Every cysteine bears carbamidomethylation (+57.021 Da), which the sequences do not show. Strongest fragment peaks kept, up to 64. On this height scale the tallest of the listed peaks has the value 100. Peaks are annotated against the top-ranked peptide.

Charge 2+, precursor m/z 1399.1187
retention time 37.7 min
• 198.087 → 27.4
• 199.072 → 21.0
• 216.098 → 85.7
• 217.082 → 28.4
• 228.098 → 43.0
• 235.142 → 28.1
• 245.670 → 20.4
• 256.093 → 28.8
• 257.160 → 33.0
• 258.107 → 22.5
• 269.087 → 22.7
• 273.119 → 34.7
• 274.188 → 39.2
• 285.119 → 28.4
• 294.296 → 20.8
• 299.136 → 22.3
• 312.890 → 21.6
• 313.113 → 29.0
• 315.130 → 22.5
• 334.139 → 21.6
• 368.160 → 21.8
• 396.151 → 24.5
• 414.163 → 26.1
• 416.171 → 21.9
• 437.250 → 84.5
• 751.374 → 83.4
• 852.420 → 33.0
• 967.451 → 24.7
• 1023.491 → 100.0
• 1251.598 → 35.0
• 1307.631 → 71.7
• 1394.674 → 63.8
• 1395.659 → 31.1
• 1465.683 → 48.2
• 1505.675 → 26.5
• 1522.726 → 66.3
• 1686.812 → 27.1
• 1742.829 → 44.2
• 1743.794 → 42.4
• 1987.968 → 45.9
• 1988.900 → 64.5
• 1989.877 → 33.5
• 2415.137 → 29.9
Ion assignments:
* 274.188 = y2 +VR
* 437.250 = y3 +Y
* 751.374 = y6 +GQE
* 852.420 = y7 +T
* 1023.491 = y9 +GN
* 1307.631 = y13
* 1394.674 = y14 +S
* 1522.726 = y16 +GA
* 1742.829 = y18 +GY
* 216.098 = b2 +TN
* 257.160 = y2-NH3
* 198.087 = b2-H2O
* 199.072 = b2-NH3
* 299.136 = b3-H2O
* 414.163 = b4-H2O
* 217.082 = internal-TD
* 258.107 = internal-QE
* 273.119 = internal-GNT
* 315.130 = internal-GQE
Best match: TNTDGTGYGSTGYGASGGGIGNTGQEYVR
Est. probability: 0.90
PTMs: none
Mass error: +0.2 ppm
Intensity explained: 55%
Bonds covered: 10 of 28

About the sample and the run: Enzyme used for proteolysis: trypsin. The experiment used HCD for fragmentation.